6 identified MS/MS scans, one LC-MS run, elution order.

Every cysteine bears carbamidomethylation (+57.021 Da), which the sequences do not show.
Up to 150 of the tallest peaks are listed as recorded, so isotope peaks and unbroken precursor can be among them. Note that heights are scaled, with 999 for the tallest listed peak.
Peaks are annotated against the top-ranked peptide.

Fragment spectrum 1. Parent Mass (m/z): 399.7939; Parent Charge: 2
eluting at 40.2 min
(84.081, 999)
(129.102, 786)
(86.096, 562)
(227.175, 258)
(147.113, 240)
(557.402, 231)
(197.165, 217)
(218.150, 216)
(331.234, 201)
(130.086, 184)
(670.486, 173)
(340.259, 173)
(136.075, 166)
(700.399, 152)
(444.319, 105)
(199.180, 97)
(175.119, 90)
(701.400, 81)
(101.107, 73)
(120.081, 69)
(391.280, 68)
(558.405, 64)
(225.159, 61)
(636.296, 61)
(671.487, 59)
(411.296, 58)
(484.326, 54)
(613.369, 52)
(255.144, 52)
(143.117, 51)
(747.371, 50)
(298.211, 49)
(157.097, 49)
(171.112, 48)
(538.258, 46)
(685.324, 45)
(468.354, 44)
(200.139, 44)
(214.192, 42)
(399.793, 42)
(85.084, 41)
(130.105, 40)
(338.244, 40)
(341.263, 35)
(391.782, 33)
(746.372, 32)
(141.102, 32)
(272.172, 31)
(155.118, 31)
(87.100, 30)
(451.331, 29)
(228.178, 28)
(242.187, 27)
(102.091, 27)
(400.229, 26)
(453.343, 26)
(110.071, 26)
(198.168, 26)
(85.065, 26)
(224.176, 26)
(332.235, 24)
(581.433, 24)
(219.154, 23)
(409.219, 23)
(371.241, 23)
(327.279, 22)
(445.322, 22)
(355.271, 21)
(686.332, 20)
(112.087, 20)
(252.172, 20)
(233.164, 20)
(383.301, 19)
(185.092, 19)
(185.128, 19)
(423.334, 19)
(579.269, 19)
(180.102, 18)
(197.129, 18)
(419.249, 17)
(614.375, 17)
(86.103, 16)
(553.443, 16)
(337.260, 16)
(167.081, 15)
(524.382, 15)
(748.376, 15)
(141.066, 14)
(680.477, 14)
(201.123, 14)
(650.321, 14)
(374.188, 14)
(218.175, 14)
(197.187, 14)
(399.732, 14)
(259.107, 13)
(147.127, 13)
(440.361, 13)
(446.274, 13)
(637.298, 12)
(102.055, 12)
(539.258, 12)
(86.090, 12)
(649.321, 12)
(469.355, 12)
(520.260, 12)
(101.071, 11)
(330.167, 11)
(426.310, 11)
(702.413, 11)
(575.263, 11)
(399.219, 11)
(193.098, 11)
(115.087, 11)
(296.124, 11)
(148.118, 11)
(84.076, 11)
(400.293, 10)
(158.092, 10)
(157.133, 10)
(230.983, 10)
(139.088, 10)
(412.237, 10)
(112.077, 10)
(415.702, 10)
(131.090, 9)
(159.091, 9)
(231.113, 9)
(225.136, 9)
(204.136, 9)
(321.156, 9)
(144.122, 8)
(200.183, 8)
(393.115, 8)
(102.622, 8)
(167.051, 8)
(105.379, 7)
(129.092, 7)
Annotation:
m/z 84.081: Imm-K-NH3
m/z 85.084: Imm-K-NH3 M+1
m/z 86.096: Imm-L/I
m/z 87.100: Imm-L/I M+1
m/z 101.107: a1
m/z 129.102: y1-H2O
m/z 130.086: y1-NH3
m/z 130.105: y1-H2O M+1
m/z 131.090: y1-NH3 M+1
m/z 147.113: y1
m/z 148.118: y1 M+1
m/z 200.139: y2-H2O
m/z 201.123: y2-NH3
m/z 214.192: a2
m/z 218.150: y2
m/z 219.154: y2 M+1
m/z 224.176: b2-H2O
m/z 225.159: b2-NH3
m/z 242.187: b2
m/z 298.211: ILA internal
m/z 327.279: a3
m/z 331.234: y3
m/z 332.235: y3 M+1
m/z 337.260: b3-H2O
m/z 338.244: b3-NH3
m/z 340.259: III internal
m/z 341.263: III internal M+1
m/z 355.271: b3
m/z 391.280: precursor-NH3++
m/z 391.782: precursor-NH3++ M+1
m/z 399.793: precursor++
m/z 400.293: precursor++ M+1
m/z 411.296: IILA internal
m/z 426.310: y4-H2O
m/z 440.361: a4
m/z 444.319: y4
m/z 445.322: y4 M+1
m/z 451.331: b4-NH3
m/z 453.343: IIIL internal
m/z 468.354: b4
m/z 469.355: b4 M+1
m/z 553.443: a5
m/z 557.402: y5
m/z 558.405: y5 M+1
m/z 581.433: b5
m/z 670.486: y6
m/z 671.487: y6 M+1
Peptide call: KIIILAK
Probability: 99%

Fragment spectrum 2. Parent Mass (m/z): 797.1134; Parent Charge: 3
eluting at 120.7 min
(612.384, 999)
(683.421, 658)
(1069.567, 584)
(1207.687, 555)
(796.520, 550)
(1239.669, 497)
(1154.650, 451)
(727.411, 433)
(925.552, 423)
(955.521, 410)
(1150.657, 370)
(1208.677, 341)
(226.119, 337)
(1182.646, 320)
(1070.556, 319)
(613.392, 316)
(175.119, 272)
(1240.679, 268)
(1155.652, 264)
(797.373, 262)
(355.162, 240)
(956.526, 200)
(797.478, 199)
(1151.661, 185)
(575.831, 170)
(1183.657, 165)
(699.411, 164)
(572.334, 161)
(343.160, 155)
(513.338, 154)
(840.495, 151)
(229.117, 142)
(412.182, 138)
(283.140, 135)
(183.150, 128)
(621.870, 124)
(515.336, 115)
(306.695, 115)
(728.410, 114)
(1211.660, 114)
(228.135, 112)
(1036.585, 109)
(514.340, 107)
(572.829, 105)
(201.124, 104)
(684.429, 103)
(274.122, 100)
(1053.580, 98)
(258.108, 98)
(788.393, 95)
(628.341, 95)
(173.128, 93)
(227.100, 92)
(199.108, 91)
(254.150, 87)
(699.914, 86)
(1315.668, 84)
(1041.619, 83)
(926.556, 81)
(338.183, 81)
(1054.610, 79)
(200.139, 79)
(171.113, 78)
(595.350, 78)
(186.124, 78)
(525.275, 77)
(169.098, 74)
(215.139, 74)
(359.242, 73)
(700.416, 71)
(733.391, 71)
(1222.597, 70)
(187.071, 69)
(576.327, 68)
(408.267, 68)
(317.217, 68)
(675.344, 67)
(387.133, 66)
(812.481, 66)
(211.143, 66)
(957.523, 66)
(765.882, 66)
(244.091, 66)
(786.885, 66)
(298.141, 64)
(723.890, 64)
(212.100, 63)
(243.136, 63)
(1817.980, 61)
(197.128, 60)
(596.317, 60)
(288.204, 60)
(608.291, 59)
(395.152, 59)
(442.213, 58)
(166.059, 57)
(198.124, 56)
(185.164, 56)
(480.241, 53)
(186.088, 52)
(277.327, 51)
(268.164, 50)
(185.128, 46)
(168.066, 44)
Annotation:
m/z 169.098: AP internal
m/z 171.113: IG internal
m/z 173.128: LS-CO internal
m/z 175.119: y1
m/z 185.128: LA internal
m/z 198.124: PQ-CO internal
m/z 200.139: NI-CO internal
m/z 201.124: LS internal
m/z 215.139: EL-CO internal
m/z 226.119: PQ internal
m/z 228.135: NI internal
m/z 229.117: DL internal
m/z 243.136: EL internal
m/z 254.150: PGV internal
m/z 258.108: QE internal
m/z 268.164: IGP internal
m/z 283.140: GPQ internal
m/z 306.695: y6++
m/z 343.160: IDN internal
m/z 355.162: PQE internal
m/z 359.242: y3
m/z 412.182: GPQE internal
m/z 515.336: y5
m/z 575.831: y11++
m/z 576.327: y11++ M+1
m/z 595.350: y6-NH3
m/z 612.384: y6
m/z 613.392: y6 M+1
m/z 628.341: b6
m/z 683.421: y7
m/z 684.429: y7 M+1
m/z 699.411: a7
m/z 700.416: a7 M+1
m/z 723.890: b14-H2O++
m/z 727.411: b7
m/z 728.410: b7 M+1
m/z 840.495: b8
m/z 925.552: y9
m/z 926.556: y9 M+1
m/z 955.521: b9
m/z 956.526: b9 M+1
m/z 957.523: b9 M+2
m/z 1036.585: y10-NH3
m/z 1069.567: b10
m/z 1150.657: y11
m/z 1151.661: y11 M+1
m/z 1154.650: a11
m/z 1155.652: a11 M+1
m/z 1182.646: b11
m/z 1183.657: b11 M+1
m/z 1207.687: y12
m/z 1239.669: b12
m/z 1240.679: b12 M+1
Peptide call: VRDLSGVIDNIGPQELAPGVLAR
Probability: 99%

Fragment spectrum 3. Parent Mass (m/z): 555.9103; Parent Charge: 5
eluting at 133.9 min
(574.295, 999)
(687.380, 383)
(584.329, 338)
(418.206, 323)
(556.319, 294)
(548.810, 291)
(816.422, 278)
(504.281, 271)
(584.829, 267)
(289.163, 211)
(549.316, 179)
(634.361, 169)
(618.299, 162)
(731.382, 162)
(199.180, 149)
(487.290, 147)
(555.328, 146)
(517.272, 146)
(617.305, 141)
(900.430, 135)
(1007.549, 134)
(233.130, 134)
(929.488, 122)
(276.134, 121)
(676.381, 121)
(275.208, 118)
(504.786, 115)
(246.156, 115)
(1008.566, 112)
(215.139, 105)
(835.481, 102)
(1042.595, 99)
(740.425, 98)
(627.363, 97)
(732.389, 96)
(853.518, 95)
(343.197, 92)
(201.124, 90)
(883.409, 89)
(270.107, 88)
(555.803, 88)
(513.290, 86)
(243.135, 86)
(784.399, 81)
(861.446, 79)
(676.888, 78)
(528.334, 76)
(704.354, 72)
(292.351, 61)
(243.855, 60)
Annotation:
m/z 275.208: y2
m/z 276.134: AFG internal
m/z 487.290: y4
m/z 504.281: y8++
m/z 504.786: y8++ M+1
m/z 513.290: b9++
m/z 548.810: b10++
m/z 549.316: b10++ M+1
m/z 584.329: b11++
m/z 584.829: b11++ M+1
m/z 634.361: y5
m/z 676.381: b13++
m/z 676.888: b13++ M+1
m/z 704.354: y13-NH3++
m/z 1007.549: y8
m/z 1008.566: b9-NH3
Peptide call: KLILSGFHEAALAAFGAAPYIFPDKK
Probability: 90%

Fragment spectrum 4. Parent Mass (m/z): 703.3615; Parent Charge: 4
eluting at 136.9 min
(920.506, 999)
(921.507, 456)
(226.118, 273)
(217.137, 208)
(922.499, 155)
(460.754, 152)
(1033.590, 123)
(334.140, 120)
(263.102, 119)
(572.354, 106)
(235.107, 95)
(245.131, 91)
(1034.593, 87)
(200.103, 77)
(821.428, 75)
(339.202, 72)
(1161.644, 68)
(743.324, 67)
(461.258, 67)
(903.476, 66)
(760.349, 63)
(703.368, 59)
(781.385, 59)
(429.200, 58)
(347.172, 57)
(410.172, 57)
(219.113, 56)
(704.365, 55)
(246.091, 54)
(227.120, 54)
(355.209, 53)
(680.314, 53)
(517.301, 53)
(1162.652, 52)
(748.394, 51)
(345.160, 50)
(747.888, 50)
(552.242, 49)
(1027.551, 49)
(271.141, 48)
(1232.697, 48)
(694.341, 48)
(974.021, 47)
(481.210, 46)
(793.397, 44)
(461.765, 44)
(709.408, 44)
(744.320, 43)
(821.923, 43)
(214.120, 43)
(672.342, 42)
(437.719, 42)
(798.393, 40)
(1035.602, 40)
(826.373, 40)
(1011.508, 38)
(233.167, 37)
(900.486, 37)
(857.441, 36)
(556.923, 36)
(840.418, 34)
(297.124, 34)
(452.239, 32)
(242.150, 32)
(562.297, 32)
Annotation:
m/z 200.103: AQ internal
m/z 214.120: NV internal
m/z 217.137: a2
m/z 219.113: AF internal
m/z 226.118: PQ internal
m/z 227.120: PQ internal M+1
m/z 235.107: FD-CO internal
m/z 242.150: QL internal
m/z 245.131: b2
m/z 246.091: MN internal
m/z 263.102: FD internal
m/z 271.141: NVG internal
m/z 334.140: AFD internal
m/z 339.202: PQL internal
m/z 345.160: MNV internal
m/z 347.172: FAQ internal
m/z 355.209: y7++
m/z 410.172: FDF internal
m/z 452.239: y9-NH3++
m/z 460.754: y9++
m/z 461.258: y9++ M+1
m/z 481.210: AFDF internal
m/z 517.301: y10++
m/z 572.354: y6
m/z 709.408: y7
m/z 743.324: b7-NH3
m/z 747.888: y14++
m/z 748.394: y14++ M+1
m/z 760.349: b7
m/z 821.428: y15++
m/z 821.923: y15++ M+1
m/z 903.476: y9-NH3
m/z 920.506: y9
m/z 921.507: y9 M+1
m/z 1033.590: y10
m/z 1034.593: y10 M+1
m/z 1035.602: y10 M+2
m/z 1161.644: y11
m/z 1162.652: y11 M+1
m/z 1232.697: y12
Peptide call: IMMNVGNPQLAFDFAQIPNHGVGLAR
Probability: 90%

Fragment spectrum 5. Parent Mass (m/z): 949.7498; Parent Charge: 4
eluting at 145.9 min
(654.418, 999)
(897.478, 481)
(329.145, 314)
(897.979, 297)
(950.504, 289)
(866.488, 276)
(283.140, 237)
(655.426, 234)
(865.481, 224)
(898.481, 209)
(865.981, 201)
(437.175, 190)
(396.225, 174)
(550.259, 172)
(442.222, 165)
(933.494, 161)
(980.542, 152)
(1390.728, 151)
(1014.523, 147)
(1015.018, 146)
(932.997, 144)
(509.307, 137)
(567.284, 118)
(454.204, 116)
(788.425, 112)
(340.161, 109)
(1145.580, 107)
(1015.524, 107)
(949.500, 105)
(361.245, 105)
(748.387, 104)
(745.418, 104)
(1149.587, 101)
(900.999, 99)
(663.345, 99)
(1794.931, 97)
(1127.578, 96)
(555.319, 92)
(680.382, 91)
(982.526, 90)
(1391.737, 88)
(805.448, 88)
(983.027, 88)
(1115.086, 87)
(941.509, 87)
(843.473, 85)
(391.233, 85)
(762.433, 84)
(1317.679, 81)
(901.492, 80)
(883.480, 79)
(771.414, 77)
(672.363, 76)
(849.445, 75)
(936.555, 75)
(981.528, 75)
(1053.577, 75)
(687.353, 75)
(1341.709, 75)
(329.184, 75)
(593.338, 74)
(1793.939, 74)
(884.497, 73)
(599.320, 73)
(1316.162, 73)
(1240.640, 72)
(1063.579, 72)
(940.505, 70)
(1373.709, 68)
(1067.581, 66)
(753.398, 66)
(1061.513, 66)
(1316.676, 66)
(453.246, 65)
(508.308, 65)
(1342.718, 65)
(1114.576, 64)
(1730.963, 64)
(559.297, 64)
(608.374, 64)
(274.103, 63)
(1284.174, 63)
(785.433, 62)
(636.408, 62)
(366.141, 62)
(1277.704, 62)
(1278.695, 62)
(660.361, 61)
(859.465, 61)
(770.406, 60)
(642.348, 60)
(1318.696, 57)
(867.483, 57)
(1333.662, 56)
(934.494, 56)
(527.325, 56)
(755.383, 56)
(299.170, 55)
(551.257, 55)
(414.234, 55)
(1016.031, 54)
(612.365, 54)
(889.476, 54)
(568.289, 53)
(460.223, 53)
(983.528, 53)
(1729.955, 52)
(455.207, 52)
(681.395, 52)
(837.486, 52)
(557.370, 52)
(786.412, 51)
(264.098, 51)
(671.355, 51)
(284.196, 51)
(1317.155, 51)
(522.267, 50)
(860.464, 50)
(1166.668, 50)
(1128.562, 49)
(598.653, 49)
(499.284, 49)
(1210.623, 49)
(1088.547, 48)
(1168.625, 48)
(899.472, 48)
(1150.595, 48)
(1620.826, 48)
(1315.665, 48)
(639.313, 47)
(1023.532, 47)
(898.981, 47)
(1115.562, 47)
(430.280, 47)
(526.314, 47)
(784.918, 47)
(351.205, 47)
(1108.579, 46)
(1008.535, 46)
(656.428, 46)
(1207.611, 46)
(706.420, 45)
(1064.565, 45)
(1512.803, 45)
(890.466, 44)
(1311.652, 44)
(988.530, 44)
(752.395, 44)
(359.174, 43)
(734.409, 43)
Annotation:
m/z 274.103: SEG internal
m/z 284.196: LGL internal
m/z 299.170: QLG internal
m/z 329.145: b3
m/z 329.184: LSQ internal
m/z 340.161: PQN internal
m/z 414.234: a4
m/z 430.280: y4
m/z 442.222: b4
m/z 453.246: PQNI internal
m/z 555.319: b5
m/z 593.338: y5
m/z 598.653: y15+++
m/z 642.348: b6
m/z 671.355: y11++
m/z 706.420: y6
m/z 752.395: b7-H2O
m/z 770.406: b7
m/z 784.918: y13++
m/z 786.412: y20+++
m/z 843.473: y7
m/z 865.481: b8-H2O
m/z 883.480: b8
m/z 897.478: y15++
m/z 897.979: y15++ M+1
m/z 898.481: y15++ M+2
m/z 898.981: y15++ M+3
m/z 900.999: y16-CH4SO++
m/z 932.997: y16++
m/z 933.494: y16++ M+1
m/z 940.505: b9
m/z 980.542: y8
m/z 982.526: y17-CH4SO++
m/z 983.027: y17-CH4SO++ M+1
m/z 983.528: y17-CH4SO++ M+2
m/z 1014.523: y17++
m/z 1015.018: y17++ M+1
m/z 1015.524: y17++ M+2
m/z 1016.031: y17++ M+3
m/z 1053.577: b10
m/z 1063.579: y9-CH4SO
m/z 1114.576: y19++
m/z 1115.086: y19++ M+1
m/z 1127.578: y9
m/z 1166.668: b11
m/z 1207.611: y21++
m/z 1240.640: y10
m/z 1277.704: y11-CH4SO
m/z 1315.665: y23++
m/z 1316.162: y23++ M+1
m/z 1341.709: y11
m/z 1342.718: y11 M+1
m/z 1729.955: y15-CH4SO
m/z 1730.963: y15-CH4SO M+1
m/z 1793.939: y15
m/z 1794.931: y15 M+1
Peptide call: AEQILSQLGLISEGESLYAPQNITLM(+15.99)HHLYAALR
Probability: 99%

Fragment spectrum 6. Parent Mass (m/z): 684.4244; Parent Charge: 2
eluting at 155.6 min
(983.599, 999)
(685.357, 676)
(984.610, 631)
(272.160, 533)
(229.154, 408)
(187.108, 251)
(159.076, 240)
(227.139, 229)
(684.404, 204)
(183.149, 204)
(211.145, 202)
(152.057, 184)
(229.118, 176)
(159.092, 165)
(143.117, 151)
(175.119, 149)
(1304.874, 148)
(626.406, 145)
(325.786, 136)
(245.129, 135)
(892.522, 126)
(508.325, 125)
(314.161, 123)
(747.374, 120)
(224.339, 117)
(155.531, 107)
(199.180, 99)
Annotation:
m/z 159.076: b2
m/z 175.119: y1
m/z 272.160: b3
m/z 626.406: y6
m/z 983.599: b10
m/z 984.610: b10 M+1
Peptide call: SALIPFLAGIPLR
Probability: 90%

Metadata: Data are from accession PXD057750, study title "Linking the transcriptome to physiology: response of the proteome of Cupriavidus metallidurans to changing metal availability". Sampled organism(s): Cupriavidus metallidurans CH34. Ultrasonication, ultracentrifugation into soluble and membrane fractions, SP3 digestion with trypsin/Lys-C, C18 cleanup; 180 min nanoLC gradient, Orbitrap Exploris 480 with FAIMS, label-free. Conditions of this sample: medium: Tris-buffered mineral salt medium with sodium gluconate. Digested with trypsin. Spectra from Orbitrap Exploris 480, fragmentation method HCD.